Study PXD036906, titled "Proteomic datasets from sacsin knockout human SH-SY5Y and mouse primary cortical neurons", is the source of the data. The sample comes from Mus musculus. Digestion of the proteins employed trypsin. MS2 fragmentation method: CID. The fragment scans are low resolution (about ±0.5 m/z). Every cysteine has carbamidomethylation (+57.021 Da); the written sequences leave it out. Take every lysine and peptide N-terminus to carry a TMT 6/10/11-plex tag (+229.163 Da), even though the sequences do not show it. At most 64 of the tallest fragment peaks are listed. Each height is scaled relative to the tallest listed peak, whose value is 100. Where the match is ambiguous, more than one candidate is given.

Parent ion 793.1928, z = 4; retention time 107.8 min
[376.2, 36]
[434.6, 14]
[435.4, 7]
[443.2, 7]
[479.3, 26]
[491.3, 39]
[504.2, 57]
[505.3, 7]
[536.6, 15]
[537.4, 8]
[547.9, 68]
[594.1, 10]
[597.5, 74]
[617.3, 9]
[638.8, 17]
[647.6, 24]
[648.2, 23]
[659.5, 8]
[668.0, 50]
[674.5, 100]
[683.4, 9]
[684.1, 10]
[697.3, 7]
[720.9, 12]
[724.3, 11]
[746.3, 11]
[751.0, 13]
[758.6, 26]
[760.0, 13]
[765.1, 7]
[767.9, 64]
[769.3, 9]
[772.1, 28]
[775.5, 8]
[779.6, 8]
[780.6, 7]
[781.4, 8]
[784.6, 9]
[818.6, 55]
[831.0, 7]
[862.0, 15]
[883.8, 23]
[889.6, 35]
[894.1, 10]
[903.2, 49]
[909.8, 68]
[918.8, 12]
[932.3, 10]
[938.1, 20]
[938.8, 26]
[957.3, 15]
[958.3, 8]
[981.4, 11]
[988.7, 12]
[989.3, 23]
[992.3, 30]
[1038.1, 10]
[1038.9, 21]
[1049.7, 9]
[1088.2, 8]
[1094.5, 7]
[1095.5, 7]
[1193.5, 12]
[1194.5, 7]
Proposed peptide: AAAPGTAVLLVTANVGSLFDDPENLQK [99%]
Chemical formula: C136[13C]8H235N33[15N]2O44
Error: -0.5 ppm
Share of listed intensity explained: 64%
Backbone bonds with an ion: 16 of 26
Source protein: Inositol polyphosphate-5-phosphatase A (Inpp5a, Q7TNC9)
Position in protein: 5-31
Protein's organism: Mus musculus
Neutral mass: 3168.742 Da
Ions assigned:
376.2 → y1
443.2 → b3
479.3 → y6(2+)
504.2 → y2
505.3 → y2 M+1
547.9 → b10(2+)
597.5 → b5 or b11(2+)
617.3 → y3
668.0 → y9(2+)
674.5 → b13-18(2+)
683.4 → b13(2+)
724.3 → y10(2+)
767.9 → y11(2+)
769.3 → b7
818.6 → b16(2+)
862.0 → b17(2+)
903.2 → y14(2+)
909.8 → b18-18(2+)
918.8 → b18(2+)
938.8 → y15(2+)
981.4 → b9
989.3 → y16(2+)
992.3 → b19(2+)
1038.9 → y17(2+)
1049.7 → b20(2+)
1094.5 → b10
1193.5 → b11
1194.5 → b11 M+1